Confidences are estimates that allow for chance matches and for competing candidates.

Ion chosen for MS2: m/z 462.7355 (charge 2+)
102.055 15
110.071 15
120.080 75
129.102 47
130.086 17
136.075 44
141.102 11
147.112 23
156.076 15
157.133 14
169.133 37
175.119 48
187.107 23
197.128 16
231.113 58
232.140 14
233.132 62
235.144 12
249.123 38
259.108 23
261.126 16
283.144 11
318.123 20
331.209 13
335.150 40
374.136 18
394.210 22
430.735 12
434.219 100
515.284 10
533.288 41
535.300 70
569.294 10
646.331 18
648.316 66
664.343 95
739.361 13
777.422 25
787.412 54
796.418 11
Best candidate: M[Oxidation]LEGFVGR
Estimated probability: 99%
Chemical formula: C40H65N11O12S
Error: +3.2 ppm
Intensity explained: 38%
Cleavages seen: 6 of 7
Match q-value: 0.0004
Order not fixed by the main ion series: G4-F5
Annotation:
102.055 15 immonium E
110.071 15 unknown
120.080 75 immonium F
129.102 47 unknown
130.086 17 unknown
136.075 44 unknown
141.102 11 unknown
147.112 23 unknown
156.076 15 unknown
157.133 14 unknown
169.133 37 unknown
175.119 48 y1
187.107 23 unknown
197.128 16 b2-CH4SO
231.113 58 unknown
232.140 14 y2
233.132 62 a2
235.144 12 unknown
249.123 38 unknown
259.108 23 unknown
261.126 16 b2
283.144 11 unknown
318.123 20 unknown
331.209 13 y3
335.150 40 unknown
374.136 18 unknown
394.210 22 unknown
430.735 12 precursor-CH4SO++
434.219 100 unknown
515.284 10 unknown
533.288 41 unknown
535.300 70 y5
569.294 10 unknown
646.331 18 y6-H2O
648.316 66 unknown
664.343 95 y6
739.361 13 unknown
777.422 25 y7
787.412 54 unknown
796.418 11 unknown

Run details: The sample: organism: Pseudodiploria strigosa; material: coral nubbin (tissue with skeleton). Digestion enzyme: trypsin. The peptides were measured on Orbitrap Fusion Lumos.